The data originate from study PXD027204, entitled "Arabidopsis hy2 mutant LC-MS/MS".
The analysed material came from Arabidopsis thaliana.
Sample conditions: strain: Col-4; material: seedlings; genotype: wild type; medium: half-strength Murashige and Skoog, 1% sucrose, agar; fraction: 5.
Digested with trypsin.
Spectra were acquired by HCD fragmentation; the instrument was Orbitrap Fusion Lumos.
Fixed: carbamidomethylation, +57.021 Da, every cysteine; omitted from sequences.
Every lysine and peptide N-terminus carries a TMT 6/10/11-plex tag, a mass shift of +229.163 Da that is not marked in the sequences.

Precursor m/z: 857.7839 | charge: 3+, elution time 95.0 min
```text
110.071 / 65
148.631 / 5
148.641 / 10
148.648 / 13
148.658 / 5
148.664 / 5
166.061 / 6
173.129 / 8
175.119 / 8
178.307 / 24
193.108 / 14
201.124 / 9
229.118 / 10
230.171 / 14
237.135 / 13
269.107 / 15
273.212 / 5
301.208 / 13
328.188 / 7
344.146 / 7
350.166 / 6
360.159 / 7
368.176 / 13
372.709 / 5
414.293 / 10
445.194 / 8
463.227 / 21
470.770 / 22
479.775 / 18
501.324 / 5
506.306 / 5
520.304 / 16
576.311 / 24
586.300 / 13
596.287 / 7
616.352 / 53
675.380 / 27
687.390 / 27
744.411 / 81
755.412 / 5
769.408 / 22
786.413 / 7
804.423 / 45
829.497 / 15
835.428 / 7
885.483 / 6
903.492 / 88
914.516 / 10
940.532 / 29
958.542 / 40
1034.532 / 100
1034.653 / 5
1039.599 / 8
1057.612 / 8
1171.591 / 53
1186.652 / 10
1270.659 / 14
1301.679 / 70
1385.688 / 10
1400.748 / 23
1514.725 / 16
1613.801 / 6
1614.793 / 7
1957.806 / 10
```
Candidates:
1) ALSDAGLTVEDVHMVEVIGSGSR, firm, 99%
Calculated monoisotopic mass: 2570.3213 Da | Precursor mass error: +3.3 ppm | Cleavages seen: 18 of 22 | Measured neutral mass: 2570.330 Da | Residues whose order the peaks leave open: L7-T8, G19-S22
What each peak is: y10 = 1034.532; y9 = 903.492; b6 = 744.411; b11 = 1301.679; imm(H) = 110.071; y11 = 1171.591; b4 = 616.352; y8 = 804.423; b8 = 958.542; b8-H2O = 940.532; b5 = 687.390; y7 = 675.380; y6 = 576.311; b12 = 1400.748; b13(2+) = 769.408; y5 = 463.227; y14 = 1514.725; HM internal = 269.107; tag ion = 230.171; y12 = 1270.659; y11(2+) = 586.300; VH internal = 237.135; b1 = 301.208; VHM internal = 368.176; b2 = 414.293; b10 = 1186.652; y13 = 1385.688; VE internal = 229.118; LS internal = 201.124; TVED internal = 445.194; y1 = 175.119; LS-CO internal = 173.129; b9-H2O = 1039.599; b9 = 1057.612; VEV internal = 328.188; VED internal = 344.146; y8-H2O = 786.413; MVE internal = 360.159; y15 13C = 1614.793; y9-H2O = 885.483; y15 = 1613.801; b3 = 501.324; a1 = 273.212